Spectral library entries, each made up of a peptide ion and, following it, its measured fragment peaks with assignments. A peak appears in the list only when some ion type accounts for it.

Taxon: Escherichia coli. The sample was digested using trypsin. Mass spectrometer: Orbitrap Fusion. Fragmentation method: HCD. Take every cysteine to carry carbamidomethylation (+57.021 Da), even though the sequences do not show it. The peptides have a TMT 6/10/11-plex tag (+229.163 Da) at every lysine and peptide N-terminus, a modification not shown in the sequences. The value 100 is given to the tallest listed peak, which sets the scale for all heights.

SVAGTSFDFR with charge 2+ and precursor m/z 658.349
120.081 [10.3][immonium F] 158.092 [4.0][y_1-17] 175.119 [12.5][y_1] 235.107 [3.1][internal SF] 263.102 [2.2][internal FD]
305.161 [8.8][y_2-17] 317.208 [14.1][b_1] 322.187 [100.0][y_2] 350.134 [2.1][internal SFD] 388.282 [6.1][a_2]
398.266 [1.4][b_2-18] 416.277 [11.3][b_2] 420.188 [2.1][y_3-17] 437.214 [1.3][y_3] 459.319 [1.6][a_3]
487.314 [9.4][b_3] 544.335 [6.9][b_4] 617.388 [3.1][a_5] 627.371 [1.5][b_5-18] 645.383 [6.5][b_5]
649.343 [4.5][p-18^2] 671.314 [1.1][y_5] 704.420 [1.5][a_6] 714.404 [3.2][b_6-18] 732.414 [9.1][b_6]
772.362 [1.1][y_6] 829.383 [3.7][y_7] 851.487 [2.1][a_7] 861.472 [1.7][b_7-18] 879.482 [2.8][b_7]
900.419 [6.8][y_8] 976.498 [2.7][b_8-18] 994.508 [43.3][b_8] 999.488 [4.6][y_9]
Probability: 99%

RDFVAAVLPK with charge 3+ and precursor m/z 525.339
120.081 [8.0][immonium F] 237.171 [27.8][y_2^2] 251.155 [12.0][b_2^2] 324.690 [6.3][b_3^2] 376.281 [48.1][y_1]
409.742 [21.4][b_5^2] 445.261 [53.8][b_6^2] 473.334 [100.0][y_2] 494.795 [31.3][b_7^2] 495.297 [31.9][b_7^2+i]
551.338 [4.0][b_8^2] 586.417 [13.1][y_3] 801.449 [4.8][b_5-17] 818.478 [7.3][b_5] 861.517 [6.3][a_6]
872.485 [5.0][b_6-17] 889.513 [24.1][b_6] 960.586 [13.0][a_7] 988.582 [14.5][b_7]
Probability: 99%